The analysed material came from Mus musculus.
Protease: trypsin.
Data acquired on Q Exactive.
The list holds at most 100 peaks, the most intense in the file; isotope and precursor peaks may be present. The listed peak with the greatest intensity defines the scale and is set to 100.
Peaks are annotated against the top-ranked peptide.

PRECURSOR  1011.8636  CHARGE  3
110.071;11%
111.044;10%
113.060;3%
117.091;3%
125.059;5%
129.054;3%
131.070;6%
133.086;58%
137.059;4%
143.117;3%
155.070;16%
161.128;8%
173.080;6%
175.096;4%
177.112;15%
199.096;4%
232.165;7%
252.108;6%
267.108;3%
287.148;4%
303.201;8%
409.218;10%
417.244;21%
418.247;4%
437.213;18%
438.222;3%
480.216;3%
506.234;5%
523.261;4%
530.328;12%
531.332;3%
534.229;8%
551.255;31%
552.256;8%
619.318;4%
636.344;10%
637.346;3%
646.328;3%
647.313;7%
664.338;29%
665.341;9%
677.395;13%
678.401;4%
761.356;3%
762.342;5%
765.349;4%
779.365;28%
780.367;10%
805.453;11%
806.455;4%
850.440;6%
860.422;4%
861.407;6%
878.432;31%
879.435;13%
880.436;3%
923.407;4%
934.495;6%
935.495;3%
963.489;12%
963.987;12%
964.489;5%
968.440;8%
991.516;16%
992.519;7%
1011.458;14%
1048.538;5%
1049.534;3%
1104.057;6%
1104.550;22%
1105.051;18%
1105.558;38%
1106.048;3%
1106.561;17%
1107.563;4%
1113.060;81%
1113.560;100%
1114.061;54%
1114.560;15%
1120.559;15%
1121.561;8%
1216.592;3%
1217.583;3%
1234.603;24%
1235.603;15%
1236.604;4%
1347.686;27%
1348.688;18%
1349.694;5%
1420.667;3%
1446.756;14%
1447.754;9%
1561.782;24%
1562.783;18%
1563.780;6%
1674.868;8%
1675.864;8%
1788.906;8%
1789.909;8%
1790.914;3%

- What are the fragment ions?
    437.21 b_4
  551.26 b_5
  664.34 b_6
  779.37 b_7
  878.43 b_8
  991.52 b_9
  1120.56 b_10
  1420.67 b_13
  534.23 b_5-NH3
  646.33 b_6-H2O
  647.31 b_6-NH3
  761.36 b_7-H2O
  762.34 b_7-NH3
  860.42 b_8-H2O
  861.41 b_8-NH3
  143.12 a_2
  409.22 a_4
  523.26 a_5
  636.34 a_6
  850.44 a_8
  480.22 int HNID
  110.07 immonium H
  552.26 b_5 isotope
  637.35 a_6 isotope
  665.34 b_6 isotope
  780.37 b_7 isotope
  879.44 b_8 isotope
  880.44 b_8 2nd isotope
  992.52 b_9 isotope
  1121.56 b_10 isotope

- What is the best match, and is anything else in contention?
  {"LGEHNIDVLEGNEQFINAAKIITHPNF": "fairly confident, 90%"}